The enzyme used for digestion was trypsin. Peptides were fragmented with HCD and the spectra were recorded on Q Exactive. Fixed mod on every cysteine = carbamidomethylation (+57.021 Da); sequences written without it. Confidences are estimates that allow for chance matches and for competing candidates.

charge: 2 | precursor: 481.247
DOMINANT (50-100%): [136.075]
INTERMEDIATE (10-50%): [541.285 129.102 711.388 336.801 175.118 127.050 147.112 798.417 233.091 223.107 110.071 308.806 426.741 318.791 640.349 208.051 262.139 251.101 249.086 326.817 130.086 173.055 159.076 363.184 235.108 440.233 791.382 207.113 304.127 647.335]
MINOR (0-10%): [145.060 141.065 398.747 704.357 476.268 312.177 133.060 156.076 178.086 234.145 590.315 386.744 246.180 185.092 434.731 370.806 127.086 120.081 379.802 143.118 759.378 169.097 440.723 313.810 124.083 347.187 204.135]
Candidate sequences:
* YSAVTQHR (almost certain)
Modified residues: none; Share of listed intensity explained: 45%; Bonds covered: 7 of 7; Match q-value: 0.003; Peptide ends: one end was not made by the enzyme
Peak identities: 110.071 imm H | 136.075 imm Y | 141.065 internal-SA-H2O | 159.076 internal-SA | 175.118 y1 | 223.107 a2 | 233.091 b2-H2O | 251.101 b2 | 262.139 y4-H2O++ | 304.127 b3-H2O | 312.177 y2 | 347.187 y6-H2O++ | 440.233 y3 | 541.285 y4 | 640.349 y5 | 711.388 y6 | 798.417 y7